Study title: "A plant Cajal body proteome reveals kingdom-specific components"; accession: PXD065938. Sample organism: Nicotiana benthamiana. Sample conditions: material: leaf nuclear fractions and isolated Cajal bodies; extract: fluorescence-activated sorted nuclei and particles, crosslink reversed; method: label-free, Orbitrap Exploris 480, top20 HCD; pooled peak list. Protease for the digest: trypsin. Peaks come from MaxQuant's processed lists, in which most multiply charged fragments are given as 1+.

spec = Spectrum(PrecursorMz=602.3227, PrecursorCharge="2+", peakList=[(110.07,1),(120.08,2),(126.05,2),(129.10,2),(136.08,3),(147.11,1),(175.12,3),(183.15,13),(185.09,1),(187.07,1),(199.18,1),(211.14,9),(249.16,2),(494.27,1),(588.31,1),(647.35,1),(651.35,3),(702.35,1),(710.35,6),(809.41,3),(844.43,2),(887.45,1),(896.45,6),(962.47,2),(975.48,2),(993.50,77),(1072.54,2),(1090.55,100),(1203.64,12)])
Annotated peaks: y1+ = 175.12 | y4+ = 494.27 | y6+ = 710.35 | y7+ = 809.41 | y8+ = 896.45 | y9+ = 993.50 | y10+ = 1090.55 | b2+ = 211.14 | y9-H2O+ = 975.48 | y10-H2O+ = 1072.54 | a2+ = 183.15 | p+ = 1203.64 | internal PS = 185.09 | imm(F) = 120.08
Sequence: IPPSVSEATFR (0.99)
Elemental formula: C54H86N14O17
Neutral mass: 1202.631 Da